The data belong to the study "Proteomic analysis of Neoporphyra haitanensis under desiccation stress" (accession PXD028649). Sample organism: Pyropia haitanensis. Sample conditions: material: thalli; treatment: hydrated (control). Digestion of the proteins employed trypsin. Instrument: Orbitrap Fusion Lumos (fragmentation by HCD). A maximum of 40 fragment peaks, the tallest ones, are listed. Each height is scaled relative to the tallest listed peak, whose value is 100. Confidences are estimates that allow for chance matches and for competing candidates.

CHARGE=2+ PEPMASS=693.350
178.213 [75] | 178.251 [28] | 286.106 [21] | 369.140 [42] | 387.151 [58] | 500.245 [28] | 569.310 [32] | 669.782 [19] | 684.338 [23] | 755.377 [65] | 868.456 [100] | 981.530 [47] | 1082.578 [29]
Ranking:
  DSTTIIADGHEVK 99%
Mods: none
Chemical formula: C58H96N16O23
Calculated mass: 1384.6834 Da
Bond coverage: 6 of 12
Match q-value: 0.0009
From protein: Chaperonin GroEL, chloroplastic (groEL, M9PR05)
Position in protein: 328-340
Precursor neutral mass: 1384.685 Da
Annotated peaks:
* 569.310 = y5
* 684.338 = y6
* 755.377 = y7
* 868.456 = y8
* 981.530 = y9
* 1082.578 = y10
* 286.106 = b3-H2O
* 387.151 = b4-H2O
* 500.245 = b5-H2O